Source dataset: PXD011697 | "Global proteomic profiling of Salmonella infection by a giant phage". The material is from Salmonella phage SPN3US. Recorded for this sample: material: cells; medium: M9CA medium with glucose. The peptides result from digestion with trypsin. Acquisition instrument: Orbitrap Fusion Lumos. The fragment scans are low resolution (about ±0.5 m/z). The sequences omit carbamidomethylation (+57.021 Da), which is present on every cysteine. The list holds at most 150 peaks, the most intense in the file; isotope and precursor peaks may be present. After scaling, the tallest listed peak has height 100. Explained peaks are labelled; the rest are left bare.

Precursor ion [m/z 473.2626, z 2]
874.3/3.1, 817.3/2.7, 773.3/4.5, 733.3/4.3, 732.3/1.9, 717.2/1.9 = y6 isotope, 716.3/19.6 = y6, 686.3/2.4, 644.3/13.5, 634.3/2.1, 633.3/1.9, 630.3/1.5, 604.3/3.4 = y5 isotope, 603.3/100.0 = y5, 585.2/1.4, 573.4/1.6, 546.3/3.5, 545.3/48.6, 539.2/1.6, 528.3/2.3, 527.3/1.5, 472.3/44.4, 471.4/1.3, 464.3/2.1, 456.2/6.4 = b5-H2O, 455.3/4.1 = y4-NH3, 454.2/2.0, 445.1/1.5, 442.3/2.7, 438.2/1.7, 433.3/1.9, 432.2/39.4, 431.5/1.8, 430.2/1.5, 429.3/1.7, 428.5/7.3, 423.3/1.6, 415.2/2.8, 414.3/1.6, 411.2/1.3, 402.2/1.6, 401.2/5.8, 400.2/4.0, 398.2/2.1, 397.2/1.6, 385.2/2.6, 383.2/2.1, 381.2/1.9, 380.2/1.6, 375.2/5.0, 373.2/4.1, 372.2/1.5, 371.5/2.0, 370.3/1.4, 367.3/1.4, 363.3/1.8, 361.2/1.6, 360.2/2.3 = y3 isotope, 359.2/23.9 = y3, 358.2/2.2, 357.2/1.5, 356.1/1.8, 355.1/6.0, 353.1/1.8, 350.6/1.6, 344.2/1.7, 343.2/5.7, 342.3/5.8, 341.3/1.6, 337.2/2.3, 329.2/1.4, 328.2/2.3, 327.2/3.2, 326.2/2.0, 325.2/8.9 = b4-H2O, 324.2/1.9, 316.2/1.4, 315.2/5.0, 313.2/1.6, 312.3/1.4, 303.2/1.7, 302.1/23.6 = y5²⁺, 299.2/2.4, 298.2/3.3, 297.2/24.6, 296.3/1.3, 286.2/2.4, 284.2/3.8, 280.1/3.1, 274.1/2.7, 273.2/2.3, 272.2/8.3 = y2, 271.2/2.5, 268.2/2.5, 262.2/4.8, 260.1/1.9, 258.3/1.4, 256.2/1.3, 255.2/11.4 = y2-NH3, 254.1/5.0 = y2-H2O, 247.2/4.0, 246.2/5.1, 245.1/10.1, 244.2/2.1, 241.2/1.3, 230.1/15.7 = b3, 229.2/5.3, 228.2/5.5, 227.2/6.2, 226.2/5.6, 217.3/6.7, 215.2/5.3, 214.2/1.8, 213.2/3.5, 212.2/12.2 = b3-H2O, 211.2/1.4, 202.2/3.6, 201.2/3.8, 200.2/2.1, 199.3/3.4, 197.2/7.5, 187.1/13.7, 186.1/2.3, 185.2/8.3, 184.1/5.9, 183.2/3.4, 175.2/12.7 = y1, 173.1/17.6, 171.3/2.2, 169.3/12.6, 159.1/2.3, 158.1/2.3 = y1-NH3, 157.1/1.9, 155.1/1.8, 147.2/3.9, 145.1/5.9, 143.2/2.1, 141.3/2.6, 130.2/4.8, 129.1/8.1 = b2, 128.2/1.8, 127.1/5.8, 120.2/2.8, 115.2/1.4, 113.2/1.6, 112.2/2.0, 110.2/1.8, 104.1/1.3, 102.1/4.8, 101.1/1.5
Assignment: AGTIMISPR, probability 99%
Mods: none
Elemental formula: C40H72N12O12S
Theoretical neutral mass: 944.5113 Da
Precursor mass error: -0.7 ppm
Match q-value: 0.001
From protein: Uncharacterized protein (SPN3US_0117, G5DEL0)
Species: Salmonella phage
Order not shown by the fragments: A1-G2, M5-I6